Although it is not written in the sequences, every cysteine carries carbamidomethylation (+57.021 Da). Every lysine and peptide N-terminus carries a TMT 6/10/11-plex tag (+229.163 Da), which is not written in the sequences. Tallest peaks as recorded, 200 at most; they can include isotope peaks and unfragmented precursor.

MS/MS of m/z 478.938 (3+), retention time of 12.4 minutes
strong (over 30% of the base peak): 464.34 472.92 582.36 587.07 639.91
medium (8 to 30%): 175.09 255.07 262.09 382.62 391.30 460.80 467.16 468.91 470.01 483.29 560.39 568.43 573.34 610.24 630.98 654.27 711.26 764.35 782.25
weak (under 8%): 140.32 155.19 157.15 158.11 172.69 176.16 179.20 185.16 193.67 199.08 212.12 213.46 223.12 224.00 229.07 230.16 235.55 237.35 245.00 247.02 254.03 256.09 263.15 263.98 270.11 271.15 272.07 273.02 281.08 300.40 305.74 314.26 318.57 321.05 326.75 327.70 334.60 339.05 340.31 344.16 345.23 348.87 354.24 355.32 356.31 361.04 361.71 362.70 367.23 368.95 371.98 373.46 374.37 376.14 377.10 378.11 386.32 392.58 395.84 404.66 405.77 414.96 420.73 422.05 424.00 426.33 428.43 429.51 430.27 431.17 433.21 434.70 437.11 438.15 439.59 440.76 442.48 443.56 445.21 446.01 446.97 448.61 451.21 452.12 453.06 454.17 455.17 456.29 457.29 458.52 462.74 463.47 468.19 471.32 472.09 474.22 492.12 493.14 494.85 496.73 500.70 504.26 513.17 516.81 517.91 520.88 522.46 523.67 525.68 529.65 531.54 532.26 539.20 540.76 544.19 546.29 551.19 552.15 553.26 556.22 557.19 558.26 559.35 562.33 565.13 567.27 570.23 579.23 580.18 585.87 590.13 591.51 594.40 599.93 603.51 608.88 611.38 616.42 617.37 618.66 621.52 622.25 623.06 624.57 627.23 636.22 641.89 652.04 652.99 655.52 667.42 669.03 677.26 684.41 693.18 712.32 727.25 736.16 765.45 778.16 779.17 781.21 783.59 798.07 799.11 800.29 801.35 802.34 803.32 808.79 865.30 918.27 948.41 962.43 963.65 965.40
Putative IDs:
#1 RSPGPGPSPTPR (prob. 0.99)
Modifications: only the fixed ones; Bonds covered: 8 of 11; Protein: Calmodulin-regulated spectrin-associated protein 3 (Camsap3, Q80VC9); Protein positions: 766-777; Order taken from the database: R1-S2, P3-G4, P9-T10
Peaks accounted for: b10++ = 582.36, precursor-H2O+++ = 472.92, y4 = 470.01, b4-NH3 = 610.24, y6 = 654.27, b11++ = 630.98, b6++ = 391.30, y7 = 711.26, b6-NH3 = 764.35, b6-NH3++ or b6-H2O++ = 382.62, y2-NH3 = 255.07, b10-H2O++ = 573.34, y1 = 175.09, b8++ = 483.29, y5 = 557.19, y10 = 962.43, y2 = 272.07, b4-NH3 M+1 = 611.38, b6 = 781.21, b4 = 627.23, y7 M+1 = 712.32, b6-NH3 M+1 = 765.45, y5 M+1 = 558.26

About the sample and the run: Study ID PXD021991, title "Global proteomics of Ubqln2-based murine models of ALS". The study covers Homo sapiens and Mus musculus. Recorded for this sample: material: hippocampus; tmt channels: Ubqln2 knockout and wild type littermates mixed; method: TMT10-plex SPS-MS3, Orbitrap Fusion; fraction: 10. The digestion used trypsin. The peptide ions were fragmented by CID. Fragments were measured at unit resolution, so match them within 0.5 m/z.